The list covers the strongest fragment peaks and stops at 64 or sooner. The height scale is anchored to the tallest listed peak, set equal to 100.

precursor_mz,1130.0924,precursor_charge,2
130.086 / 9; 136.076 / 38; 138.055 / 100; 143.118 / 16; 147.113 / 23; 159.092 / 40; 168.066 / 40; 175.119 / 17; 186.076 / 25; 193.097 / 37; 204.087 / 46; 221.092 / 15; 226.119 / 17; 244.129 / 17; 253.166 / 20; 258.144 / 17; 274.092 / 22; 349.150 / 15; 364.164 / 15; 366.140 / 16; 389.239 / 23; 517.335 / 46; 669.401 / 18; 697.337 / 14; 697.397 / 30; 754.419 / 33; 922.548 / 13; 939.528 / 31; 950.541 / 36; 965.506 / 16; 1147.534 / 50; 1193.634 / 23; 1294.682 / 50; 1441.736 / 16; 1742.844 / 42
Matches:
* LRE[Carbamidomethyl]QLGPVTQDFWDKLEK - 20%
* [Carbamidomethyl]-LREQLGPVTQDFWDKLEK - 5%
* none of these - 75%
Same sequence; the site is what is uncertain.
Matched peaks (first sequence): 130.086 -> y1-NH3+ | 147.113 -> y1+ | 159.092 -> Imm-W | 244.129 -> internal-DK | 253.166 -> b2-NH3+ | 258.144 -> y2-H2O+ | 389.239 -> y3+ | 517.335 -> y4+ | 669.401 -> a5+ | 697.397 -> b5+ | 754.419 -> b6+ | 922.548 -> a8+ | 950.541 -> b8+ | 965.506 -> y7+ | 1294.682 -> b11+ | 1441.736 -> b12+ | 1742.844 -> b14+

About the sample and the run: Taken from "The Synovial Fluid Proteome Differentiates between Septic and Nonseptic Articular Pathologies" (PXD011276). Sample: Equus caballus. Recorded for this sample: material: synovial fluid; health: osteoarthritis; extract: ProteoMiner low-abundance protein enrichment, on-bead tryptic digest. The protease used was trypsin. Source instrument: Q Exactive.